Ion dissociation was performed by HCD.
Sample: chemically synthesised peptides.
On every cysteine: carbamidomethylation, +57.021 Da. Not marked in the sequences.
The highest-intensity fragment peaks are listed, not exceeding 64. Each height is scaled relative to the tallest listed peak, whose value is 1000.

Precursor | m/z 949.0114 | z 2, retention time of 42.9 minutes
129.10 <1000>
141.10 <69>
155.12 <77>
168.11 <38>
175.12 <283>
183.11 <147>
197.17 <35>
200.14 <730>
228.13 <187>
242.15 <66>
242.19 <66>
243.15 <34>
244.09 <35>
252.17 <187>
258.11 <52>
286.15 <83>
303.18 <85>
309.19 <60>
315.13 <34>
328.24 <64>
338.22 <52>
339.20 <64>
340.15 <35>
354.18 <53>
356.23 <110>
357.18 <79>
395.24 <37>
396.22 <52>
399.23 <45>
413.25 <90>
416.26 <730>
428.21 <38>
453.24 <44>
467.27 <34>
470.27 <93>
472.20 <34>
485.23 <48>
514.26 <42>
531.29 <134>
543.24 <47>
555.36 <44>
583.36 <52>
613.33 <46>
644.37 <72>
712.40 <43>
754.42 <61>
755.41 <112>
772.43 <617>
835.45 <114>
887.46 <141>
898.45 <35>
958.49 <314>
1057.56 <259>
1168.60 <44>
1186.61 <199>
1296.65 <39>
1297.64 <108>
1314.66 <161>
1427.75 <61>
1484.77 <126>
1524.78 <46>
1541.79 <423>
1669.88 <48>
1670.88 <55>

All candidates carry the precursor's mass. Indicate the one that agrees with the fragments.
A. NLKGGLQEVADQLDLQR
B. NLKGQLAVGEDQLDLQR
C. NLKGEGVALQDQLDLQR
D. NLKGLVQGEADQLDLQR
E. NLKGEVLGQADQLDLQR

Selected: A, NLKGGLQEVADQLDLQR. Matched b and y ions stand at 21 for A, 14 for B, 14 for C, 16 for D and 16 for E.

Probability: 0.99
Explained peaks: 175.12 = y1; 200.14 = a2; 228.13 = b2; 242.15 = int LQ; 242.19 = int LK; 243.15 = int KGG; 244.09 = int DQ; 258.11 = int QE; 286.15 = y2-NH3; 303.18 = y2; 315.13 = int ADQ; 328.24 = a3; 338.22 = b3-H2O; 339.20 = b3-NH3; 356.23 = b3; 357.18 = int QEV; 395.24 = b4-H2O; 396.22 = b4-NH3; 399.23 = y3-NH3; 413.25 = b4; 416.26 = y3; 428.21 = int GLQE; 453.24 = b5-NH3; 470.27 = b5; 472.20 = int DQLD; 514.26 = y4-NH3; 531.29 = y4; 555.36 = a6; 583.36 = b6; 644.37 = y5; 754.42 = y6-H2O; 755.41 = y6-NH3; 772.43 = y6; 835.45 = y15++; 887.46 = y7; 958.49 = y8; 1057.56 = y9; 1168.60 = y10-H2O; 1186.61 = y10; 1296.65 = y11-H2O; 1297.64 = y11-NH3; 1314.66 = y11; 1427.75 = y12; 1484.77 = y13; 1541.79 = y14; 1669.88 = y15; 1670.88 = y15 isotope